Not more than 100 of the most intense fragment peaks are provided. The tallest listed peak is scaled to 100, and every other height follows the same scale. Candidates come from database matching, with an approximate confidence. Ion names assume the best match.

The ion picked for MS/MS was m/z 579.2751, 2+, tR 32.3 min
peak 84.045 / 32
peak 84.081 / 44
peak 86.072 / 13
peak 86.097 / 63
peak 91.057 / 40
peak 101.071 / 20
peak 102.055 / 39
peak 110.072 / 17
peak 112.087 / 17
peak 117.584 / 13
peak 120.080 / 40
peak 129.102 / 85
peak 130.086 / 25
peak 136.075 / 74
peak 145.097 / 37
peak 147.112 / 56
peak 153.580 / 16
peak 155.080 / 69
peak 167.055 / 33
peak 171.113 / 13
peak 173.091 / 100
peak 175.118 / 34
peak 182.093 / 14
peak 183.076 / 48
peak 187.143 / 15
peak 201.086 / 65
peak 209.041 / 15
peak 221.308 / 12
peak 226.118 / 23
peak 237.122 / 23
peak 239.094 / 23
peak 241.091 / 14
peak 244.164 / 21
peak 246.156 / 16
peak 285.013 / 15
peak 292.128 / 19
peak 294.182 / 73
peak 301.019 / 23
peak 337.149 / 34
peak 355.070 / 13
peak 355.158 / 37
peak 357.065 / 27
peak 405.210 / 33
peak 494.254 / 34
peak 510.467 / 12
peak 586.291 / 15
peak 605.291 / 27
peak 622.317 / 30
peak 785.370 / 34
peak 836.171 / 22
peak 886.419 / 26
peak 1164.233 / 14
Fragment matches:
mz,ion
84.045,Imm-E-H2O
84.081,Imm-K-NH3
101.071,Imm-Q
102.055,a1
120.080,Imm-F
129.102,y1-H2O
130.086,y1-NH3
136.075,Imm-Y
147.112,y1
173.091,a2
183.076,b2-H2O
201.086,b2
292.128,int YQ
294.182,y2
355.158,b4-H2O
405.210,y3-H2O
494.254,y4
605.291,y5-NH3
622.317,y5
785.370,y6
886.419,y7
Peptide: EAATYQAEFK (confidence 0.99)
Modified residues: none
Formula: C52H76N12O18
Calculated mass: 1156.5401 Da
Error: -3.8 ppm
Matched intensity: 57%
Protein match: Metallo-beta-lactamase domain-containing protein (NITMOv2_1319, A0A0K2GAX6)
Residues: 68-77
Taxon: Nitrospira moscoviensis
Order not shown by the fragments: E1-A2, A7-E8

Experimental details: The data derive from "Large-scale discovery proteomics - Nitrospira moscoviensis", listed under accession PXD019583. Sample organism: Nitrospira moscoviensis. Conditions of this sample: run type: fraction series; strain: M-1; genome: NZ_CP011801.1; material: cells; medium: NOB mineral salts medium with nitrite; setting: membrane bioreactor, steady state; extract: soluble protein fraction, high pH reversed-phase fractionated; fraction: high pH fraction 2. Enzymatic digestion was performed using trypsin. Acquired on Q Exactive.